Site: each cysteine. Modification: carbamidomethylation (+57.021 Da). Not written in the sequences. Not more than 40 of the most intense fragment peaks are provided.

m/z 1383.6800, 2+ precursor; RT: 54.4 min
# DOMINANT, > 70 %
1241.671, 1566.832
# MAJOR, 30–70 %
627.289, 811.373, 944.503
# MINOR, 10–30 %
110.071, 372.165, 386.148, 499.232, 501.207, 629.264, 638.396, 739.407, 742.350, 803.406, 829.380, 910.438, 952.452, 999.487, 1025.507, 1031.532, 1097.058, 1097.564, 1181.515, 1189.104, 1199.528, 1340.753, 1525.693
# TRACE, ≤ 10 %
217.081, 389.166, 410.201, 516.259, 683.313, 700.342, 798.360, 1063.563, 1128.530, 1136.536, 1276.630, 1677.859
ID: SEATPSPGACLQPEVPLSPAEQATTVK isolated at M+1 (confidence 90%)
Matched intensity: 57% | Bonds covered: 8 of 26 | Organism: Homo sapiens | Measured neutral mass: 2765.345 Da (M+1 peak) | Residues whose order the peaks leave open: S1-E2, A3-T4, P5-S6, P7-A9, C10-Q12, P13-V15, P16-L17, P19-K27
Interpreted peaks:
b2	217.081
internal PGAC	386.148
b4	389.166
internal PSPGA	410.201
internal CLQP	499.232
internal PGACLQ	627.289
b9	798.360
y9	944.503
y10	1031.532
y21^2	1097.058
y21^2 iso1	1097.564
b12-H2O	1181.515
y23^2	1189.104
b12	1199.528
y12	1241.671
y15	1566.832
y16-NH3	1677.859

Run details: Source species: Homo sapiens. Sample conditions: strain: HEK293; material: cells; extract: total proteome; method: SILAC labelling; fraction: 07. The protease here was trypsin. The fragments were produced by HCD.